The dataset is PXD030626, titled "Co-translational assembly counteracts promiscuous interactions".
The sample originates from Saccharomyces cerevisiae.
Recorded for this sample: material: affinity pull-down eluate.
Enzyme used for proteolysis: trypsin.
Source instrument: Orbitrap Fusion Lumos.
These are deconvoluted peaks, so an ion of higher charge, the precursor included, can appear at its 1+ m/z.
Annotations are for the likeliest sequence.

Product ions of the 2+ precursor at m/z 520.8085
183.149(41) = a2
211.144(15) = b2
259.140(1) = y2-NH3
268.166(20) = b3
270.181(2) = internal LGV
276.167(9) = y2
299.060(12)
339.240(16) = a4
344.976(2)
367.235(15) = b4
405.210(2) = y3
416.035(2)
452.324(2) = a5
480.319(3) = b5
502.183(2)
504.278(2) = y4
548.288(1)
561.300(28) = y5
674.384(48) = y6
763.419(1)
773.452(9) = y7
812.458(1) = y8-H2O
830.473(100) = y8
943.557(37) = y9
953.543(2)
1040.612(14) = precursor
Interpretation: PLGVIGVETR
Assignment confidence: 99%
Runners-up: -
Chemical formula: C46H81N13O14
Calculated monoisotopic mass: 1039.6026 Da
Mass error: -0.1 ppm
Explained intensity: 94%
Backbone bonds with an ion: 8 of 9
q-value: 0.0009
Source protein: Acetyl-CoA carboxylase (ACC1, Q00955)
Residues: 1888-1897
Organism: Saccharomyces cerevisiae
Measured neutral mass: 1039.602 Da
Order not fixed by the main ion series: T9-R10